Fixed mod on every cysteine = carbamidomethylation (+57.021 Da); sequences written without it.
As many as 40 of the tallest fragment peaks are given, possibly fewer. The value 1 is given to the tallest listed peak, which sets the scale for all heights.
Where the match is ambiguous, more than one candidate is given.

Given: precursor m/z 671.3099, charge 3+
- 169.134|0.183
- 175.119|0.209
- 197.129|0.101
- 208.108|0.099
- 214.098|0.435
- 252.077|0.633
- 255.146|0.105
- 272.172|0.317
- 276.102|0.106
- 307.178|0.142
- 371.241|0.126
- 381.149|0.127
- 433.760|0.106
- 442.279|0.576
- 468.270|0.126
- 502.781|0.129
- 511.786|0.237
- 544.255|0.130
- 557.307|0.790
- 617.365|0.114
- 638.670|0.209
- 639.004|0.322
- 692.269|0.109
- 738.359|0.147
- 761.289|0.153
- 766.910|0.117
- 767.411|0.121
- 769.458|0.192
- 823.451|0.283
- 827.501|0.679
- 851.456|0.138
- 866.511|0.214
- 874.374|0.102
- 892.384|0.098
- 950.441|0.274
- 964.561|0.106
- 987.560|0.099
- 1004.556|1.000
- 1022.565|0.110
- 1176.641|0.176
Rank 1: AGM[Oxidation]SSNQSISS[Phospho]PVLDAVPR, 0.95
Formula: C79H135N24O33PS; Calculated mass: 2010.9082 Da; Intensity explained: 42%; Residues whose order the peaks leave open: A1-M3, S4-Q7, S8-I9, S10-S11, V13-L14
Ion assignments: 175.119 (y_1), 272.172 (y_2), 371.241 (y_3), 442.279 (y_4), 557.307 (y_5), 769.458 (y_7), 866.511 (y_8), 433.760 (y_8++), 276.102 (b_3), 692.269 (b_7), 892.384 (b_9), 255.146 (y_2-NH3), 468.270 (y_9-H3PO4++), 1022.565 (y_10-H3PO4), 511.786 (y_10-H3PO4++), 761.289 (b_8-H2O), 874.374 (b_9-H2O), 169.134 (internal PV-CO), 197.129 (internal PV)

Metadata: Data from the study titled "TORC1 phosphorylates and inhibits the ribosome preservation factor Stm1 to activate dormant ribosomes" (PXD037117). Species listed for the study: Saccharomyces cerevisiae and Homo sapiens. Recorded for this sample: extract: phosphopeptides (Fe(III)-IMAC enrichment). The mass spectrometer used for acquisition was Orbitrap Fusion Lumos.